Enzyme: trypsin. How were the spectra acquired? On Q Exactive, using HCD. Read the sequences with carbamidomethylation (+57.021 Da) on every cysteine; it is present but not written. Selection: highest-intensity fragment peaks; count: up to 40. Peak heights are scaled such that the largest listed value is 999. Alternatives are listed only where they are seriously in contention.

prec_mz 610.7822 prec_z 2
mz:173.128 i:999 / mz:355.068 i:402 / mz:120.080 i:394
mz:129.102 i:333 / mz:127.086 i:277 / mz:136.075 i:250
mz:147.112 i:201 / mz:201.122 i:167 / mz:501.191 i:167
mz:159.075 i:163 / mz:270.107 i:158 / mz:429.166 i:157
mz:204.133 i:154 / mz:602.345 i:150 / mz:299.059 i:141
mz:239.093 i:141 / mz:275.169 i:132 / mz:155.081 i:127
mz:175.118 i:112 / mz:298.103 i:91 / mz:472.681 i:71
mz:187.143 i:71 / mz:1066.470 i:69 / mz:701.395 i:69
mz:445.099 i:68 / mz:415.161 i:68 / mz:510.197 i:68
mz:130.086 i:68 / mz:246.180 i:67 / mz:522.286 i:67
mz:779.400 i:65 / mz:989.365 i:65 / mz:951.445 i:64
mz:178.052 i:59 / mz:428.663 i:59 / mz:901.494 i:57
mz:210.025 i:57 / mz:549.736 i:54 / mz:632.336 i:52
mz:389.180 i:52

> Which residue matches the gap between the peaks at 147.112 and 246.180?
Observed difference: 99.068. Matching residue: valine (V). Residue mass: 99.068.

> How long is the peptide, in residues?
11 residues.

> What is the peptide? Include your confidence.
GPN[Deamidated]GDAWFEVK
Est. probability: 99%
Close rivals: none in contention

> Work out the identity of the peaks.
imm. F 120.080 | y1-H2O 129.102 | a2 127.086 | y1 147.112 | b3 270.107 | b2 155.081 | y9 1066.470 | y1-NH3 130.086 | y2 246.180 | y4 522.286 | y6 779.400 | y8 951.445

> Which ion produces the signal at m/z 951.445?
The ion at m/z 951.445 is y8, corresponding to the last 8 residues (GDAWFEVK), charge 1+.

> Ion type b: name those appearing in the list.
b2 and b3.

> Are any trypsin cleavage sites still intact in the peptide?
There are none.